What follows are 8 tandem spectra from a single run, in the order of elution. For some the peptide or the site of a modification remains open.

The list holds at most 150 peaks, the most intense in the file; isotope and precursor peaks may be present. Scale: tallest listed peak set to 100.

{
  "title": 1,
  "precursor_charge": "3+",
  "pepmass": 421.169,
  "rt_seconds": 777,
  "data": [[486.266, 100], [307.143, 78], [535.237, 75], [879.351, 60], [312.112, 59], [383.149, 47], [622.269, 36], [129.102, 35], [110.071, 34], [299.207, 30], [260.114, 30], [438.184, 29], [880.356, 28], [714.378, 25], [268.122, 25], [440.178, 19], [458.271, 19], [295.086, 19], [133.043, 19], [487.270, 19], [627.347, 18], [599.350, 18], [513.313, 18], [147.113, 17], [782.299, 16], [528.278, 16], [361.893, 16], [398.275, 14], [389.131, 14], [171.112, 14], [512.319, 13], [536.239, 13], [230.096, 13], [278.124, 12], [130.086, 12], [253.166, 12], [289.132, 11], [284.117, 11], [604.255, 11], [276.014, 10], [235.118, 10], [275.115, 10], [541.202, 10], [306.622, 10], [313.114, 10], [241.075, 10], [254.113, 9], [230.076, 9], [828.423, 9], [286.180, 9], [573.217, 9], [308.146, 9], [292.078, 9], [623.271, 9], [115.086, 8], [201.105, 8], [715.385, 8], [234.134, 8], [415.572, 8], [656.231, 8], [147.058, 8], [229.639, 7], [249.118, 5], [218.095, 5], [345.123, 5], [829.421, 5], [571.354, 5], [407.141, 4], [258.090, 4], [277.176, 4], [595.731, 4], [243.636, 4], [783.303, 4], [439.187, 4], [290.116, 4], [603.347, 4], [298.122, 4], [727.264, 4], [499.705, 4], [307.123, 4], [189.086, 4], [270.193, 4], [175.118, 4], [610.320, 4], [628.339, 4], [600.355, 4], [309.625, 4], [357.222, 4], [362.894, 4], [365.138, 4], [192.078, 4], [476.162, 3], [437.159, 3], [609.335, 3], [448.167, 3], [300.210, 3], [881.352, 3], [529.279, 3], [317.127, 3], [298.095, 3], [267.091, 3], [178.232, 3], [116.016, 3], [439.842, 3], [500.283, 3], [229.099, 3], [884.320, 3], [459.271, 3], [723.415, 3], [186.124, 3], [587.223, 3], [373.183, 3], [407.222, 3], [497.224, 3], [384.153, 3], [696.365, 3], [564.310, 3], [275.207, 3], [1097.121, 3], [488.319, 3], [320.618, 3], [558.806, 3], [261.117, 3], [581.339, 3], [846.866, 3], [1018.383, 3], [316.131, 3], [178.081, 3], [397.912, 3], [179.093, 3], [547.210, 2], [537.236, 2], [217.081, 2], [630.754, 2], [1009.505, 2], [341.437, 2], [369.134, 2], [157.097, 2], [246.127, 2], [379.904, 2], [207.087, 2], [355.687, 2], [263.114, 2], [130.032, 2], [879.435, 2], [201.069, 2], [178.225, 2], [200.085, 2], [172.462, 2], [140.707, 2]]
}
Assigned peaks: {"307.14": "y(2)", "535.24": "y(4)", "879.35": "y(7)", "383.15": "b(3)", "622.27": "y(5)", "129.10": "y(1)-H2O", "110.07": "immonium H", "438.18": "y(3)", "880.36": "y(7) M+1", "268.12": "y(4) 2+", "440.18": "y(7) 2+", "133.04": "immonium C(cam)", "147.11": "y(1)", "782.30": "y(6)", "389.13": "int(PMC(cam))", "536.24": "y(4) M+1", "130.09": "y(1)-NH3", "289.13": "y(2)-H2O", "604.26": "y(5)-H2O", "573.22": "int(PC(cam)SPM)", "308.15": "y(2) M+1", "623.27": "y(5) M+1", "218.10": "a(2)", "345.12": "int(PC(cam)S)", "595.73": "y(9) 2+", "783.30": "y(6) M+1", "439.19": "y(3) M+1", "290.12": "y(2)-NH3", "298.12": "int(SPM-H2O)", "727.26": "b(6)", "499.71": "y(8)-H2O 2+", "365.14": "b(3)-H2O", "192.08": "b(3) 2+", "476.16": "int(C(cam)SPM)", "881.35": "y(7) M+2", "587.22": "y(9)-NH3 2+", "384.15": "b(3) M+1", "320.62": "b(5) 2+", "316.13": "int(SPM)"}
Proposed peptide: AC(pam)HPC(cam)SPMC(cam)K - 0.75
Neutral mass: 1260.485 Da

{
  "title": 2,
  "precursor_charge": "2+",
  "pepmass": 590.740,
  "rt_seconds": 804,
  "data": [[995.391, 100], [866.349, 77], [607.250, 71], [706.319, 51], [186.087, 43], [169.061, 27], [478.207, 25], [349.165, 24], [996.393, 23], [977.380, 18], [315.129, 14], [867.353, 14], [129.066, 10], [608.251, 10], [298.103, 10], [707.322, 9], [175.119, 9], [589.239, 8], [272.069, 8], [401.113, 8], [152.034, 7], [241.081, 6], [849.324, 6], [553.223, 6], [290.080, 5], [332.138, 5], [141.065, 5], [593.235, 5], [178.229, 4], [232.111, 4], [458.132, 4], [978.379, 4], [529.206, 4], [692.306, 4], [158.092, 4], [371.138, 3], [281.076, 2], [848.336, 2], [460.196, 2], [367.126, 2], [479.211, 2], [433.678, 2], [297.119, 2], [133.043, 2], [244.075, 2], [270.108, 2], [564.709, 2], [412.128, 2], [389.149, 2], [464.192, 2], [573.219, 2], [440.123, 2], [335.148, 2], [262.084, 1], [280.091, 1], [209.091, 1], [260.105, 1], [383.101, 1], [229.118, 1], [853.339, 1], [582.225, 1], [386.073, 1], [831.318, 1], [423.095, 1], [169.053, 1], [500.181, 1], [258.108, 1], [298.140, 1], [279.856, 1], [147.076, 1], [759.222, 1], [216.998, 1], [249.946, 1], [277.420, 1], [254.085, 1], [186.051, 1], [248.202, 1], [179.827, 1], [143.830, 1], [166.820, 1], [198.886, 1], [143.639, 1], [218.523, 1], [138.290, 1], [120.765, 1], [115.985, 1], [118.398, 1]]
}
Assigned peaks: {"995.39": "y(7)", "866.35": "y(6)", "607.25": "y(4)", "706.32": "y(5)", "186.09": "b(2)", "169.06": "b(2)-NH3", "478.21": "y(3)", "349.17": "y(2)", "996.39": "y(7) M+1", "977.38": "y(7)-H2O", "315.13": "b(3)", "867.35": "y(6) M+1", "608.25": "y(4) M+1", "298.10": "b(3)-NH3", "707.32": "y(5) M+1", "175.12": "y(1)", "589.24": "y(4)-H2O", "272.07": "int(EC(cam)-H2O)", "849.32": "y(6)-NH3", "553.22": "y(8)-H2O 2+", "290.08": "int(EC(cam))", "332.14": "y(2)-NH3", "232.11": "int(C(cam)V-CO)", "458.13": "b(4)-NH3", "978.38": "y(7)-H2O M+1", "158.09": "a(2)", "371.14": "int(EC(cam)V-H2O)", "848.34": "y(6)-H2O", "460.20": "y(3)-H2O", "479.21": "y(3) M+1", "433.68": "y(6) 2+", "297.12": "b(3)-H2O", "133.04": "immonium C(cam)", "389.15": "int(EC(cam)V)", "262.08": "int(EC(cam)-CO)", "260.11": "int(C(cam)V)", "229.12": "int(VE)", "582.23": "parent-NH3 2+", "258.11": "int(QE)"}
Proposed peptide: GQEC(cam)VEEC(pam)R - 0.90
Protein: Receptor tyrosine-protein kinase erbB-2 (ERBB2, P04626)
Position in protein: 537-545
Neutral mass: 1179.465 Da

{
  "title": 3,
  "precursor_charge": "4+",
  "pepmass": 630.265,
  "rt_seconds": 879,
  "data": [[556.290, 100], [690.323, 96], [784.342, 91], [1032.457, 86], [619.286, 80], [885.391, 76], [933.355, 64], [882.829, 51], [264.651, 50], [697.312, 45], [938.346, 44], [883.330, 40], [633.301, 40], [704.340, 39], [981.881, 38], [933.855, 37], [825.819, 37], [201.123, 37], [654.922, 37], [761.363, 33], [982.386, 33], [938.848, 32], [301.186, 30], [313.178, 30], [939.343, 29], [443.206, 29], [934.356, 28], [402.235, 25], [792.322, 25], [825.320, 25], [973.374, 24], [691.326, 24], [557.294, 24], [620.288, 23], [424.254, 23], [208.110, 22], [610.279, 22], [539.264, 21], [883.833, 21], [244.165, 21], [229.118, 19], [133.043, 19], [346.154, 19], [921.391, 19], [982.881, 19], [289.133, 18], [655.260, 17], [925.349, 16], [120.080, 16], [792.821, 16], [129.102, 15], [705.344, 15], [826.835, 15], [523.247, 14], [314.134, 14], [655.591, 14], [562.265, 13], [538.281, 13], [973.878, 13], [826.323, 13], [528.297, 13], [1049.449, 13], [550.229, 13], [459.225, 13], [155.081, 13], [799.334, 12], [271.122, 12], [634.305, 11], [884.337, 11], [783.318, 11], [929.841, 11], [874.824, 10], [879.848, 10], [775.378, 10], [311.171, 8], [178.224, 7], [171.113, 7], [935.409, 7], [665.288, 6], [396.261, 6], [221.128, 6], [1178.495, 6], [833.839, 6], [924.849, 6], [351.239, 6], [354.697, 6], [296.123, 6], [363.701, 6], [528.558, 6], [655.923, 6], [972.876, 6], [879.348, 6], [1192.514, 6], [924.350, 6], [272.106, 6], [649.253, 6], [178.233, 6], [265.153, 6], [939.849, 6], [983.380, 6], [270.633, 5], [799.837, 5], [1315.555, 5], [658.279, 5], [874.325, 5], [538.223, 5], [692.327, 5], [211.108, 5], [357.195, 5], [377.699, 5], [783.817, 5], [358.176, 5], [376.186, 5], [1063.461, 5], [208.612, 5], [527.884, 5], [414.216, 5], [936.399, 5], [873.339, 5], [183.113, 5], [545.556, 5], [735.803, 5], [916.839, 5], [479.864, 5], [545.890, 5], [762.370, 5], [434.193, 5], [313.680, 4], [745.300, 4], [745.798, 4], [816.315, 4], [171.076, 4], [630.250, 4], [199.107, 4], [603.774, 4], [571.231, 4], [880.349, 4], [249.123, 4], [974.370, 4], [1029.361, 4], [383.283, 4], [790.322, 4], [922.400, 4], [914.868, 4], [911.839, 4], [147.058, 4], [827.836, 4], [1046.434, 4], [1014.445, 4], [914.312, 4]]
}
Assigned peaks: {"556.29": "b(5)", "690.32": "y(7)", "619.29": "y(6)", "933.36": "y(16) 2+", "882.83": "y(15) 2+", "883.33": "y(15) 2+ M+1", "981.88": "y(17) 2+", "933.86": "y(16) 2+ M+1", "825.82": "y(14) 2+ M+1", "654.92": "y(17) 3+", "761.36": "y(8)", "982.39": "y(17) 2+ M+1", "301.19": "y(3)", "443.21": "b(4)", "934.36": "y(16) 2+ M+2", "402.24": "y(4)", "825.32": "y(14) 2+", "973.37": "y(17)-NH3 2+", "691.33": "y(7) M+1", "557.29": "b(5) M+1", "620.29": "y(6) M+1", "539.26": "b(5)-NH3", "883.83": "y(15) 2+ M+2", "244.17": "y(2)", "133.04": "a(1)", "346.15": "b(3)", "921.39": "y(9)", "982.88": "y(17) 2+ M+2", "289.13": "b(2)", "655.26": "y(17) 3+ M+1", "129.10": "y(1)-H2O", "314.13": "int(PTD)", "655.59": "y(17) 3+ M+2", "562.27": "y(5)", "538.28": "b(5)-H2O", "973.88": "y(17)-NH3 2+ M+1", "826.32": "y(14) 2+ M+2", "528.30": "a(5)", "1049.45": "y(10)", "155.08": "int(GP)", "799.33": "b(13) 2+", "271.12": "b(2)-H2O", "884.34": "y(15) 2+ M+3", "874.82": "y(15)-NH3 2+ M+1", "879.85": "b(14) 2+ M+1", "171.11": "int(PT-CO)", "396.26": "int(KGPL)", "1178.50": "y(11)", "924.85": "y(16)-H2O 2+ M+1", "296.12": "int(PTD-H2O)", "655.92": "y(17) 3+ M+3", "972.88": "y(17)-H2O 2+", "879.35": "b(14) 2+", "924.35": "y(16)-H2O 2+", "272.11": "b(2)-NH3", "983.38": "y(17) 2+ M+3", "799.84": "b(13) 2+ M+1", "1315.56": "y(12)", "658.28": "y(12) 2+", "874.33": "y(15)-NH3 2+", "692.33": "y(7) M+2", "377.70": "b(7) 2+", "762.37": "y(8) M+1", "745.30": "y(13) 2+", "745.80": "y(13) 2+ M+1", "816.32": "y(14)-H2O 2+", "199.11": "int(PT)", "880.35": "b(14) 2+ M+2", "790.32": "b(13)-H2O 2+", "922.40": "y(9) M+1", "914.87": "b(15) 2+"}
Proposed peptide: C(cam)KGPLPTDC(cam)C(pam)HEQC(cam)AAGC(cam)TGPK - 0.90
Protein: Receptor tyrosine-protein kinase erbB-2 (ERBB2, P04626)
Position in protein: 227-248
Neutral mass: 2517.031 Da

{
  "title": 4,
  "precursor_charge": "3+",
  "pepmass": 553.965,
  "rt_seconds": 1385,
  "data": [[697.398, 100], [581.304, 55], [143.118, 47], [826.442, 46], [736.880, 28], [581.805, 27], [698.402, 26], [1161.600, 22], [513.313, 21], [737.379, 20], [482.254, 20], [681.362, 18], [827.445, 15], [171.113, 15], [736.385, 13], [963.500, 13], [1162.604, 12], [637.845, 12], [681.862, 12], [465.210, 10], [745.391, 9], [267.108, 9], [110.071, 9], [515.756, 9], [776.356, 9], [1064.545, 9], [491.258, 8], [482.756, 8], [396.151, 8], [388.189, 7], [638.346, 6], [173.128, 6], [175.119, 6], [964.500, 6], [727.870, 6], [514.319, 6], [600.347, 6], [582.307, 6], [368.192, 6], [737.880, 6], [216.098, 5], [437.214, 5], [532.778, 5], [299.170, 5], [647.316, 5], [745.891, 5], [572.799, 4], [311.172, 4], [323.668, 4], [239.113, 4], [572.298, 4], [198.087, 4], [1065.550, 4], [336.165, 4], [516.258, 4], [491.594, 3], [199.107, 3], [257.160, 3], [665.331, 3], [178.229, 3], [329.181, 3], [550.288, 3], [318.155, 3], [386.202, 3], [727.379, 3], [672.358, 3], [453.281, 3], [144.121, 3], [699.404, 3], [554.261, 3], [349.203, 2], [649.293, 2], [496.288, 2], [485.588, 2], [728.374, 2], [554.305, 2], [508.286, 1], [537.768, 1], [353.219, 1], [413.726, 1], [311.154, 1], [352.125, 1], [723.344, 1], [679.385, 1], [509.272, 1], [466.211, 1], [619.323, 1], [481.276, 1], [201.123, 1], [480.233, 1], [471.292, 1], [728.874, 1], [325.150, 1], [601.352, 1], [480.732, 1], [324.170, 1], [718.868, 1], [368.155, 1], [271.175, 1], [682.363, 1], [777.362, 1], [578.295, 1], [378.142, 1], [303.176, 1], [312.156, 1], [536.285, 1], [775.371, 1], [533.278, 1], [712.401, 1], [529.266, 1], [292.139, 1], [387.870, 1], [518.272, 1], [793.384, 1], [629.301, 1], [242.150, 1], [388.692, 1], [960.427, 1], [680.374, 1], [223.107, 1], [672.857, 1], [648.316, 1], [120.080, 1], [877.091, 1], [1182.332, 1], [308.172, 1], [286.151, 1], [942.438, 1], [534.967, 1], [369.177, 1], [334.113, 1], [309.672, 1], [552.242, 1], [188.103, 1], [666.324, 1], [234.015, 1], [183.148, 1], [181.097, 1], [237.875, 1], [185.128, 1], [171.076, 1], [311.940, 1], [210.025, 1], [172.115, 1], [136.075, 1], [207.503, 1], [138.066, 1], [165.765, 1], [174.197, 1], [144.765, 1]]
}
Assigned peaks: none
Proposed peptide: no confident match
Neutral mass: 1658.873 Da

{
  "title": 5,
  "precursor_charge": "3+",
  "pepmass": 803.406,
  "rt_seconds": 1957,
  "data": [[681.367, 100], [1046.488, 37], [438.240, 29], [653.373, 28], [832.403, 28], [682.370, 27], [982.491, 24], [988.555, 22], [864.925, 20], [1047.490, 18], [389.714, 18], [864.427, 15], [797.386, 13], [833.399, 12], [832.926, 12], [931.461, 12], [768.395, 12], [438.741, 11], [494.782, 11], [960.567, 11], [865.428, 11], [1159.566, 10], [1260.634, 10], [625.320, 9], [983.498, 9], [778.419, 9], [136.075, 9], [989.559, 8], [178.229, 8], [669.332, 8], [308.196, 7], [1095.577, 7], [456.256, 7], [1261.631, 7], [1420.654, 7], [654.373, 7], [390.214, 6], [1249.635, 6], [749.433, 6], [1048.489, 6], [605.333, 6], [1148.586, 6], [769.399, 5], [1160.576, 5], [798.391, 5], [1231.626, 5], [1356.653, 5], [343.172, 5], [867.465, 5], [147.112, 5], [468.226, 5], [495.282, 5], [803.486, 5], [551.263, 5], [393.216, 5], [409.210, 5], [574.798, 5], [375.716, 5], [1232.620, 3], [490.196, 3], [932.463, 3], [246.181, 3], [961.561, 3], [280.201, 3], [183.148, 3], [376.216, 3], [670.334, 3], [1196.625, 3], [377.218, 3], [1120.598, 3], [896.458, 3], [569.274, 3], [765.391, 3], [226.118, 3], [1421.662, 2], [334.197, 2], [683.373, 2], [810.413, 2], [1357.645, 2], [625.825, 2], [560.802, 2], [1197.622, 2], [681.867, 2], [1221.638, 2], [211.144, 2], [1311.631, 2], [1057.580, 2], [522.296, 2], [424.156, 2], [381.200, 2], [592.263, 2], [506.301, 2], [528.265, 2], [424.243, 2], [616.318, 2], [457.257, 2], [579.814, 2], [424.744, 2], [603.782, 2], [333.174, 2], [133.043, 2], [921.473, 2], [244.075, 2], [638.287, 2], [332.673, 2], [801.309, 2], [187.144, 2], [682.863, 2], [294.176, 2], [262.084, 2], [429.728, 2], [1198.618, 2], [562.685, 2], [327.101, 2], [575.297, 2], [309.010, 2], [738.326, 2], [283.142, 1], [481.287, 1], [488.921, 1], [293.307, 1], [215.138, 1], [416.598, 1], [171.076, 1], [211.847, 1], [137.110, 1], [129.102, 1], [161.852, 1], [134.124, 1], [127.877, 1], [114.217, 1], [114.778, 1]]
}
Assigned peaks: {"681.37": "b(6)", "1046.49": "y(8)", "438.24": "b(8) 2+", "653.37": "a(6)", "682.37": "b(6) M+1", "982.49": "y(8)-CH4SO", "988.56": "b(9)", "864.93": "y(14) 2+ M+1", "1047.49": "y(8) M+1", "389.71": "b(7) 2+", "864.43": "y(14) 2+", "931.46": "y(7)", "768.40": "y(6)-CH4SO", "438.74": "b(8) 2+ M+1", "494.78": "b(9) 2+", "960.57": "a(9)", "865.43": "y(14) 2+ M+2", "1159.57": "y(9)", "625.32": "b(11) 2+", "983.50": "y(8)-CH4SO M+1", "778.42": "b(7)", "136.08": "immonium Y", "989.56": "b(9) M+1", "669.33": "y(5)", "308.20": "int(PPI)", "1095.58": "y(9)-CH4SO", "456.26": "b(4)", "1420.65": "y(11)", "654.37": "a(6) M+1", "390.21": "b(7) 2+ M+1", "1249.64": "b(11)", "1048.49": "y(8) M+2", "605.33": "y(5)-CH4SO", "1148.59": "b(10)", "769.40": "y(6)-CH4SO M+1", "1160.58": "y(9) M+1", "1231.63": "b(11)-H2O", "1356.65": "y(11)-CH4SO", "343.17": "b(3)", "867.47": "y(7)-CH4SO", "147.11": "y(1)", "468.23": "int(PPIC(cam))", "495.28": "b(9) 2+ M+1", "409.21": "y(3)", "574.80": "b(10) 2+", "1232.62": "b(11)-H2O M+1", "490.20": "int(C(cam)TID)", "932.46": "y(7) M+1", "246.18": "y(2)", "183.15": "int(LP-CO)", "670.33": "y(5) M+1", "1196.63": "y(10)-CH4SO", "1120.60": "a(10)", "569.27": "int(PPIC(cam)T)", "226.12": "int(PQ)", "1421.66": "y(11) M+1", "683.37": "b(6) M+2", "1357.65": "y(11)-CH4SO M+1", "625.83": "b(11) 2+ M+1", "1197.62": "y(10)-CH4SO M+1", "1221.64": "a(11)", "211.14": "int(LP)", "522.30": "y(4)", "424.16": "int(M(ox)IM(diox))", "381.20": "b(7)-NH3 2+", "616.32": "b(11)-H2O 2+", "457.26": "b(4) M+1", "133.04": "immonium C(cam)", "244.08": "int(C(cam)T-H2O)", "332.67": "b(6)-NH3 2+", "187.14": "int(TI-CO)", "262.08": "int(C(cam)T)", "429.73": "b(8)-NH3 2+", "1198.62": "y(10)-CH4SO M+2", "575.30": "b(10) 2+ M+1", "215.14": "int(TI)", "129.10": "y(1)-H2O"}
Proposed peptide: GERLPQPPIC(cam)TIDVYM(ox)IM(diox)VK - 0.90
Neutral mass: 2407.196 Da

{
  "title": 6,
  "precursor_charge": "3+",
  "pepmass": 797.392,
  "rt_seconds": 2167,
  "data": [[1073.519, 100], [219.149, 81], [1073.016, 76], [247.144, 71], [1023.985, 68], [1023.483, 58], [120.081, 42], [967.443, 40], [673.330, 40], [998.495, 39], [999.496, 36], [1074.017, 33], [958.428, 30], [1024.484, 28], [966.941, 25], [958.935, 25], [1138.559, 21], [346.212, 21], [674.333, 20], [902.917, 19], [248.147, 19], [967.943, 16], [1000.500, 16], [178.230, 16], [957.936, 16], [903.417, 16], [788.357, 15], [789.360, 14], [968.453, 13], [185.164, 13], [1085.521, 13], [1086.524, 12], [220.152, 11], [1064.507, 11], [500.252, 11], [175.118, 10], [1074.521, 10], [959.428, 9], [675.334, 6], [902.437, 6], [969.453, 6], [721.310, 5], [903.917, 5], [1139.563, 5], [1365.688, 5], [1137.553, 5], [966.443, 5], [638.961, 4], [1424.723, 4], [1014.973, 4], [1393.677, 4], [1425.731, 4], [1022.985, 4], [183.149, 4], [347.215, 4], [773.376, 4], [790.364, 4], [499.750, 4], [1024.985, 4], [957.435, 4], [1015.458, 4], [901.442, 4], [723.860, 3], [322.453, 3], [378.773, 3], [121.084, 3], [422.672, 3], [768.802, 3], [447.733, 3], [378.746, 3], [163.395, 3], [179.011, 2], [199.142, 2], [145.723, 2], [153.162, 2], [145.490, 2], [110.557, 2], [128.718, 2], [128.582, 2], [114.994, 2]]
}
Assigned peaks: {"219.15": "a(2)", "247.14": "b(2)", "120.08": "immonium F", "967.44": "b(8)", "673.33": "y(5)", "998.50": "y(8)", "999.50": "y(8) M+1", "1138.56": "y(10)-H2O", "346.21": "b(3)", "674.33": "y(5) M+1", "248.15": "b(2) M+1", "1000.50": "y(8) M+2", "788.36": "y(6)", "789.36": "y(6) M+1", "968.45": "b(8) M+1", "1085.52": "y(9)", "1086.52": "y(9) M+1", "220.15": "a(2) M+1", "175.12": "y(1)", "675.33": "y(5) M+2", "969.45": "b(8) M+2", "1139.56": "y(10)-H2O M+1", "1137.55": "b(10)", "966.44": "y(17) 2+", "1022.99": "y(18) 2+", "347.22": "b(3) M+1", "790.36": "y(6) M+2", "499.75": "y(8) 2+", "957.44": "y(17)-H2O 2+", "901.44": "y(7)", "121.08": "immonium F M+1", "199.14": "int(VV)"}
Proposed peptide: FVVIQNEDLGPASPLDSTFYR with a sodium ion in place of a proton (+21.982 Da); the site is not settled - 0.90
Protein: Receptor tyrosine-protein kinase erbB-2 (ERBB2, P04626)
Position in protein: 986-1006
Neutral mass: 2389.154 Da

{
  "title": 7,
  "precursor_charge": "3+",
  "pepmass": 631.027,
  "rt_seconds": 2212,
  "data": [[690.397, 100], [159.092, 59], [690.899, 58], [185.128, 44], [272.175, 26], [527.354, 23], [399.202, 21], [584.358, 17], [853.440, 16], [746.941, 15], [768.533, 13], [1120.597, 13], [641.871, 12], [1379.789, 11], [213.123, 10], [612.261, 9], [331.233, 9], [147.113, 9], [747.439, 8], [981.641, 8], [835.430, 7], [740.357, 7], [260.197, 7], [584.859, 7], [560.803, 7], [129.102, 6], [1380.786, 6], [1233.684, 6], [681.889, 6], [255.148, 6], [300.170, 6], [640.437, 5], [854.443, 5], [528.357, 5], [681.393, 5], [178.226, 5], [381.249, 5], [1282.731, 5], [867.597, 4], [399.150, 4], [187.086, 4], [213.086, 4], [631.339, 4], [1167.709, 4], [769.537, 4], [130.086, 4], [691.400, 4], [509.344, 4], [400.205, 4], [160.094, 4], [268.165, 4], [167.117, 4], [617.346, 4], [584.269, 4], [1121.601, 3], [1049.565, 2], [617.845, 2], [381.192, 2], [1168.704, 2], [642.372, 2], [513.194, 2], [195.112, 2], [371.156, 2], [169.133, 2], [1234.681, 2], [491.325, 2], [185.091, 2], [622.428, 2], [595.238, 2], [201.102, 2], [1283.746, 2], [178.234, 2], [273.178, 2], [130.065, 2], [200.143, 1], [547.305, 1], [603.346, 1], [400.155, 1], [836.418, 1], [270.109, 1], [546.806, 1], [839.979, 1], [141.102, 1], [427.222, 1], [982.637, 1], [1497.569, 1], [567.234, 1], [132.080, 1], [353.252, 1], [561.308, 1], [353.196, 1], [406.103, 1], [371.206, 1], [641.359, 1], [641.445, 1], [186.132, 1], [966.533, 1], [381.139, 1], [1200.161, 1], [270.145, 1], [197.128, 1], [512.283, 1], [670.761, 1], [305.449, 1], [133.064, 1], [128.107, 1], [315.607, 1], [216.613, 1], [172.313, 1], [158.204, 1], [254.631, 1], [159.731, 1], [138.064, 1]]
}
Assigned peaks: {"690.40": "y(13) 2+", "159.09": "immonium W", "690.90": "y(13) 2+ M+1", "185.13": "a(2)", "272.18": "int(IW-CO)", "527.35": "y(5)", "399.20": "b(3)", "584.36": "y(11) 2+", "746.94": "y(14) 2+", "768.53": "y(7)", "641.87": "y(12) 2+", "1379.79": "y(13)", "213.12": "b(2)", "612.26": "int(PDGENV)", "331.23": "y(3)", "147.11": "y(1)", "747.44": "y(14) 2+ M+1", "981.64": "y(9)", "260.20": "y(2)", "584.86": "y(11) 2+ M+1", "129.10": "y(1)-H2O", "1380.79": "y(13) M+1", "681.89": "y(13)-NH3 2+", "300.17": "int(IW)", "640.44": "y(6)", "528.36": "y(5) M+1", "681.39": "y(13)-H2O 2+", "381.25": "int(IPVA)", "1282.73": "y(12)", "867.60": "y(8)", "399.15": "int(PDGE)", "213.09": "int(PD)", "1167.71": "y(11)", "769.54": "y(7) M+1", "130.09": "y(1)-NH3", "691.40": "y(13) 2+ M+2", "400.21": "b(3) M+1", "160.09": "immonium W M+1", "268.17": "int(PVA)", "381.19": "b(3)-H2O", "1168.70": "y(11) M+1", "642.37": "y(12) 2+ M+1", "513.19": "int(PDGEN)", "195.11": "b(2)-H2O", "169.13": "int(PV-CO)", "491.33": "y(9) 2+", "185.09": "int(PD-CO)", "273.18": "int(IW-CO) M+1", "400.16": "int(PDGE) M+1", "270.11": "int(PDG)", "839.98": "y(15) 2+", "982.64": "y(9) M+1", "371.21": "a(3)", "641.45": "y(6) M+1", "186.13": "a(2) M+1", "197.13": "int(PV)", "512.28": "b(4)"}
Proposed peptide: (ac)-GIWIPDGENVKIPVAIK - 0.80
Neutral mass: 1890.059 Da

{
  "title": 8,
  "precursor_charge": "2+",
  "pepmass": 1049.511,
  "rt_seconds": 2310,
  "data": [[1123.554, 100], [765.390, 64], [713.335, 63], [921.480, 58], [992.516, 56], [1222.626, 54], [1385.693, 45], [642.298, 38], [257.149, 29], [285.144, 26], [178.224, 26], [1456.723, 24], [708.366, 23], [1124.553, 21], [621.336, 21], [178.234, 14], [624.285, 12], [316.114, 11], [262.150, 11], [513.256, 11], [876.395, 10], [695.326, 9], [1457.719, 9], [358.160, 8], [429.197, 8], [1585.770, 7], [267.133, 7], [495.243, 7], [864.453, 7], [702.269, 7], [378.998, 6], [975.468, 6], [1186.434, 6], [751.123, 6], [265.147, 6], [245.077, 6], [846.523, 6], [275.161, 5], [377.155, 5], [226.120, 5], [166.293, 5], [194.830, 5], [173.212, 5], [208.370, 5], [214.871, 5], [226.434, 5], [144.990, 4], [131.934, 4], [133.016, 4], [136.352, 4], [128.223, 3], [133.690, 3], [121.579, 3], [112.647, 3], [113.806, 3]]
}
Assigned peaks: {"1123.55": "y(11)", "765.39": "y(7)", "713.34": "b(6)", "921.48": "y(9)", "992.52": "y(10)", "1222.63": "y(12)", "1385.69": "y(13)", "642.30": "b(5)", "257.15": "a(2)", "285.14": "b(2)", "1456.72": "y(14)", "708.37": "y(6)", "1124.55": "y(11) M+1", "621.34": "y(5)", "624.29": "b(5)-H2O", "316.11": "int(DEA)", "262.15": "y(2)", "513.26": "b(4)", "876.40": "b(7)", "695.33": "b(6)-H2O", "1457.72": "y(14) M+1", "358.16": "int(LDE)", "429.20": "int(LDEA)", "1585.77": "y(15)", "267.13": "b(2)-H2O", "495.24": "b(4)-H2O", "864.45": "y(8)", "975.47": "b(8)", "245.08": "int(DE)"}
Proposed peptide: (ac)-EILDEAYVMAGVGSPYVSR - 0.85
Protein: Receptor tyrosine-protein kinase erbB-2 (ERBB2, P04626)
Position in protein: 766-784
Neutral mass: 2097.007 Da

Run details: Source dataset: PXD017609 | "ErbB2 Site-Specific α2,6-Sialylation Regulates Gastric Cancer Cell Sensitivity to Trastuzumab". The sample originates from Homo sapiens. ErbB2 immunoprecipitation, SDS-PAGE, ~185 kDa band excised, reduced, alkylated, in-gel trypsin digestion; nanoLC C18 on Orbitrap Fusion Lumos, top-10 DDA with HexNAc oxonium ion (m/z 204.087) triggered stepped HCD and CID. The sample: material: ErbB2 immunoprecipitate, gel band. Enzyme: trypsin. Ion dissociation was performed by HCD.